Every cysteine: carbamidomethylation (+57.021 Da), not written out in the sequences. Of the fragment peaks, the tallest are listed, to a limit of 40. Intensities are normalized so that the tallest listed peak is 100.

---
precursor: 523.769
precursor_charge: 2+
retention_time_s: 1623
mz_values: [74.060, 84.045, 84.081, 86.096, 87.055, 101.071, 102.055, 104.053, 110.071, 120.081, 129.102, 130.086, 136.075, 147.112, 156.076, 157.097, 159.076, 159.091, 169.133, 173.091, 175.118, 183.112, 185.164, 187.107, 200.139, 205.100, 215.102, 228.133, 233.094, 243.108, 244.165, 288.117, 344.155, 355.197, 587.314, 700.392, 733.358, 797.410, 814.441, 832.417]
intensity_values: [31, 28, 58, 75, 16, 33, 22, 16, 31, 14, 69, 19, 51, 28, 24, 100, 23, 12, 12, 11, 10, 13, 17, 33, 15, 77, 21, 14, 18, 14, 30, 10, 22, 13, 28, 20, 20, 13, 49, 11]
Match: TMNLSQQPK, secure
PTMs: none; Chemical formula: C43H75N13O15S; Share of listed intensity explained: 57%; Backbone bonds with an ion: 5 of 8; From protein: non-specific serine/threonine protein kinase (MEDL_68198, A0A8S3VL10); Position in protein: 346-354; Precursor neutral mass: 1045.523 Da
Peak labels:
* 205.100 = a(2)
* 86.096 = immonium L/I
* 129.102 = y(1)-H2O
* 84.081 = immonium K-NH3
* 814.441 = y(7)
* 101.071 = immonium Q
* 74.060 = a(1)
* 244.165 = y(2)
* 587.314 = y(5)
* 147.112 = y(1)
* 84.045 = immonium Q-NH3
* 344.155 = int SQQ
* 700.392 = y(6)
* 130.086 = y(1)-NH3
* 233.094 = b(2)
* 87.055 = immonium N
* 104.053 = immonium M
* 355.197 = y(3)-NH3
* 797.410 = y(7)-NH3

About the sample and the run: The sample was taken from Mytilus edulis. Conditions of this sample: material: digestive gland mitochondria; extract: phosphoprotein enrichment; treatment: hypoxia-reoxygenation (10 min anoxia, 15 min reoxygenation). Digest: trypsin. Which instrument? Q Exactive.